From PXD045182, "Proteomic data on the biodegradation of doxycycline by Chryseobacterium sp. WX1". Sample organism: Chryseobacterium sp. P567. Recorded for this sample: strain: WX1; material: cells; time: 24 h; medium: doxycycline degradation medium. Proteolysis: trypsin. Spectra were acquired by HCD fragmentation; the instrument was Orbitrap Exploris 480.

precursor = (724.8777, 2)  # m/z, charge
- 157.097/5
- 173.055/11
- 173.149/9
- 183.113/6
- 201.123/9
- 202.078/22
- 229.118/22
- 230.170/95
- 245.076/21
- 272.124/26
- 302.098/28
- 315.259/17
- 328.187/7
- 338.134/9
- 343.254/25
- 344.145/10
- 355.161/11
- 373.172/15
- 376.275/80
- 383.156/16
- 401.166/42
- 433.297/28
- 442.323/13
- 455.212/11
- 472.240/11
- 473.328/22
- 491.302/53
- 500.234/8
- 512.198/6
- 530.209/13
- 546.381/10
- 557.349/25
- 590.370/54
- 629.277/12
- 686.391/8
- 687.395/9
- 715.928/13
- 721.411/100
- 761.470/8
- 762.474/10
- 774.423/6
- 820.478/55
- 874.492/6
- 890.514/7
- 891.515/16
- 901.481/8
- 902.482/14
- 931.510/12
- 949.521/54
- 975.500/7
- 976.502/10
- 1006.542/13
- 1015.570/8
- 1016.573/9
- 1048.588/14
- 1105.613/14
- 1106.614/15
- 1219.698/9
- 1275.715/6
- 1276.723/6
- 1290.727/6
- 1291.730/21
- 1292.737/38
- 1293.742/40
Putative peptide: VGDEVEVMVDK(+229.16) - high, 99%
Modifications: a TMT 6/10/11-plex tag on K11
Share of listed intensity explained: 59%
Backbone bonds with an ion: 9 of 10
Residues the ladder does not order: V1-G2
Labelled peaks: b2 = 157.10 | int. GD = 173.06 | int. EV-CO = 201.12 | int. EV = 229.12 | cleaved tag = 230.17 | int. DE = 245.08 | b3 = 272.12 | int. GDE = 302.10 | int. VEV = 328.19 | int. DEV = 344.15 | a4 = 373.17 | y1 = 376.28 | b4-H2O = 383.16 | b4 = 401.17 | a5 = 472.24 | y2 = 491.30 | b5 = 500.23 | y3 = 590.37 | b6 = 629.28 | y4 = 721.41 | y5 = 820.48 | y6-H2O = 931.51 | y6 = 949.52 | y7 = 1048.59